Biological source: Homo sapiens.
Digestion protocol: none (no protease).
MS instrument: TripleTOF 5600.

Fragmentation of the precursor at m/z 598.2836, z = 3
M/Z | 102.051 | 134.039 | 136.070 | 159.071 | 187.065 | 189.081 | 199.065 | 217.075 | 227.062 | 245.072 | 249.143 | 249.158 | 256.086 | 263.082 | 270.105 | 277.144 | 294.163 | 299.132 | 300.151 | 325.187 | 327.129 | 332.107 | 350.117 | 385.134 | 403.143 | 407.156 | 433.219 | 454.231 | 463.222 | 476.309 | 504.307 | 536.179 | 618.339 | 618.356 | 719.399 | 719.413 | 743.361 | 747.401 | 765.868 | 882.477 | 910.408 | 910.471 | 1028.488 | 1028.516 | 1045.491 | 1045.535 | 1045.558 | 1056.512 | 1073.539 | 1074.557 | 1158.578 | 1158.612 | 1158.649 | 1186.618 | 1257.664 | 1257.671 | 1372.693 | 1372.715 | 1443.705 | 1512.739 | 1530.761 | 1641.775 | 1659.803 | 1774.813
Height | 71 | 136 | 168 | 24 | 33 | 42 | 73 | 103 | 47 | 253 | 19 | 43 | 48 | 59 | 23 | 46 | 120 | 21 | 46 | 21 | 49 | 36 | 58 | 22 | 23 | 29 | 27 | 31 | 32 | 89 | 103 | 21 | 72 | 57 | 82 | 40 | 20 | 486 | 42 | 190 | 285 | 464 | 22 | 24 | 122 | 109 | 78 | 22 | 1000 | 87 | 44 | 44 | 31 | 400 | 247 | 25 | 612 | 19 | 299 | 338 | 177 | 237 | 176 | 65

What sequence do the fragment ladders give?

The neutral mass is 1791.829 Da for the 3+ precursor at m/z 598.2836.

Reading from the C-terminal end, the y series starts at water plus a proton (19.018):
y2 263.082: +244.064 = a gap consistent with D + E
y3 350.117: +87.035 = S
y ion 536.179: +186.062 = a gap consistent with W, or A + D, or E + G
From the last y ion up to MH+: 1256.66 = a gap, left open

From a start of one proton (1.007), the b ions read from the N-terminal end:
b2 294.163: +293.156 = a gap consistent with H + R
b4 504.307: +210.144 = a gap consistent with L/I + P
b5 618.339: +114.032 = N
b6 747.401: +129.062 = E
b7 910.471: +163.070 = Y
b8 1073.539: +163.068 = Y
b9 1186.618: +113.079 = L/I
b10 1257.664: +71.046 = A
b11 1372.693: +115.029 = D
b13 1530.761: +158.068 = a gap consistent with A + S, or G + T
b14 1659.803: +129.042 = E
Last b -> MH+ - H2O (whole peptide): 115.02 = D

Given the precursor mass, the b ion at 1372.693 and the y ion at 350.117 break bonds that are 71.03 apart: A

The steps fix [gap 293.156][gap 210.144]NEYYLADASED, where a mass stands for residues that they leave open. Each L may be isoleucine.

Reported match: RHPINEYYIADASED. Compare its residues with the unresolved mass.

RH weighs 293.160, for the gap of 293.156.
PI weighs 210.137, for the gap of 210.144.
Its calculated mass is 1791.806 Da, and the precursor gives 1791.829.

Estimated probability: 99%
Peaks accounted for:
ion	m/z
b8	1073.539
b11	1372.693
b6	747.401
b7	910.471
b9	1186.618
b13-H2O	1512.739
b12	1443.705
y2-H2O	245.072
b10	1257.664
b14-H2O	1641.775
a7	882.477
b13	1530.761
b14	1659.803
b2	294.163
a8	1045.535
b4	504.307
a4	476.309
b8 isotope	1074.557
a6	719.399
b5	618.339
y2	263.082
y3	350.117
b2-NH3	277.144
a9	1158.612
b13^2+	765.868
y3-H2O	332.107
int(YIAD)	463.222
int(PINE)	454.231
int(NEY)	407.156
y4-H2O	403.143
b8-NH3	1056.512
int(PIN)	325.187
y5	536.179